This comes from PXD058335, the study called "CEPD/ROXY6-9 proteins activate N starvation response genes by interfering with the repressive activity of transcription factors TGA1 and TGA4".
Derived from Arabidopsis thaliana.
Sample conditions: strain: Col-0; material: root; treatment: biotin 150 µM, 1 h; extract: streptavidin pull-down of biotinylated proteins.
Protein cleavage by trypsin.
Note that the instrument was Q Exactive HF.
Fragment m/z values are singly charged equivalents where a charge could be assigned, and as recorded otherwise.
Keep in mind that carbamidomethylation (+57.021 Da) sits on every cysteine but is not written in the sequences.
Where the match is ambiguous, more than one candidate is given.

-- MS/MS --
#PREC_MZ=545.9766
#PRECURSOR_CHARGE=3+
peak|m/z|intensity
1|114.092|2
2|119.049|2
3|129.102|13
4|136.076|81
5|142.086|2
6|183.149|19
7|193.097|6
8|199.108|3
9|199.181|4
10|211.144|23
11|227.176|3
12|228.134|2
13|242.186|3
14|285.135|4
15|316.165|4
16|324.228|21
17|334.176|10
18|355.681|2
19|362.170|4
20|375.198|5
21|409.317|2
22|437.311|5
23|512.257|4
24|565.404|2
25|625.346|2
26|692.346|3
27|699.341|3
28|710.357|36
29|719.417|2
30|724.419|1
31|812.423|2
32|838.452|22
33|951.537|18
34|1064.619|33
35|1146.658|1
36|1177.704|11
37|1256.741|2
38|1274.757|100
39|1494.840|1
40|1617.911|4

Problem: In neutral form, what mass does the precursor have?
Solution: Multiplying (m/z − 1.00728) by 3 gives a neutral mass of 1634.908 Da.

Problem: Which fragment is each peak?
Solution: a1 (114.09), y1-H2O (129.10), Y immonium (136.08), b1 (142.09), PI-CO internal (183.15), b2 (199.11), II-CO internal (199.18), PI internal (211.14), II internal (227.18), IK internal (242.19), PII internal (324.23), a3 (334.18), y8++ (355.68), b3 (362.17), y5 (375.20), PIII internal (437.31), y6 (512.26), PIIIK internal (565.40), y8-H2O (692.35), y8 (710.36), y14++ (719.42), y9 (838.45), y10 (951.54), y11 (1064.62), y12 (1177.70), y13-H2O (1256.74), y13 (1274.76), y15 (1494.84)

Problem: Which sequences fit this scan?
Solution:
* (fo)-IGYPIIIKPTHGGGGK (confidence 85%)
* other (confidence 15%)